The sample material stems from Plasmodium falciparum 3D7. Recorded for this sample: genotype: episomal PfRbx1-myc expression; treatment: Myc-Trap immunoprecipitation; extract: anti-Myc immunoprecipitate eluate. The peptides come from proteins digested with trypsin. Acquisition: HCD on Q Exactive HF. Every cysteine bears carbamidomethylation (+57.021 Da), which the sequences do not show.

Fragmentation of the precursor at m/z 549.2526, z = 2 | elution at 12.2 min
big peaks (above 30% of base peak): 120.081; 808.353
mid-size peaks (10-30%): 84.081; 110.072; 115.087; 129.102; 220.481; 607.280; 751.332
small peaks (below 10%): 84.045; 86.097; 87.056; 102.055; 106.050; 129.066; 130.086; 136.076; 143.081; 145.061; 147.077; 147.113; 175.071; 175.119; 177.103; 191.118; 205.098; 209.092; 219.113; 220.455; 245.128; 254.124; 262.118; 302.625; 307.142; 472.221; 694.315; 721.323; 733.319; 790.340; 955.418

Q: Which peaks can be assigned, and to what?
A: [(106.050, "y1+"), (115.087, "a2+"), (120.081, "imm F"), (143.081, "b2+"), (145.061, "internal-GS"), (175.071, "y2-H2O+"), (177.103, "internal-FG-CO"), (191.118, "internal-AF-CO"), (205.098, "internal-FG"), (219.113, "internal-AF"), (262.118, "internal-FGG"), (607.280, "y7+"), (694.315, "y8+"), (733.319, "y9-H2O+"), (751.332, "y9+"), (790.340, "y10-H2O+"), (808.353, "y10+"), (955.418, "y11+")]

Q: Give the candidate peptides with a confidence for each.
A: AAFGGSGGRGSSS 99%

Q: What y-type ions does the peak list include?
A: y1, y7, y8, y9, y10 and y11.

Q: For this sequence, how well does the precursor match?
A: The calculated m/z comes out at 549.2522, for an error of +0.8 ppm.

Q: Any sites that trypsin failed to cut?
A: Missed after R9; count 1.

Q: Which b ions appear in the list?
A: b2.